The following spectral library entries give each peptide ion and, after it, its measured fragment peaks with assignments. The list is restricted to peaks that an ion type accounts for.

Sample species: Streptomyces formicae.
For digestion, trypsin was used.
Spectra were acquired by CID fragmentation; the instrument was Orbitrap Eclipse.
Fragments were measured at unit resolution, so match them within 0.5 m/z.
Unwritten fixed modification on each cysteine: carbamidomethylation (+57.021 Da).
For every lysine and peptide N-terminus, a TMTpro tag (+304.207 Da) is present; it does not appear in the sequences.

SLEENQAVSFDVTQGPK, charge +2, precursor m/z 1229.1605
451.31	99	y1
548.49	237	y2
549.36	82	y2 isotope
605.45	665	y3
634.37	169	b3
716.46	175	y4-NH3
733.48	163	y4
763.40	176	b4
834.48	427	y5
835.48	122	y5 isotope
877.47	95	b5
878.45	68	b5 isotope
933.56	429	y6
934.64	265	y6 isotope
1005.51	262	b6
1006.50	159	b6 isotope
1048.62	381	y7
1049.54	257	y7 isotope
1076.56	428	b7
1175.65	999	b8
1195.76	143	y8
1244.77	66	b9-H2O
1265.67	66	y9-NH3
1282.68	748	y9
1381.79	268	y10
1382.60	205	y10 isotope
1391.68	114	b10-H2O
1392.71	212	b10-NH3
1409.76	96	b10
1452.87	190	y11
1507.60	66	b11-NH3
1524.76	335	b11
1623.80	162	b12
1724.96	140	b13
1824.98	137	a14
1835.89	227	b14-NH3
1909.95	115	b15
Confidence: secure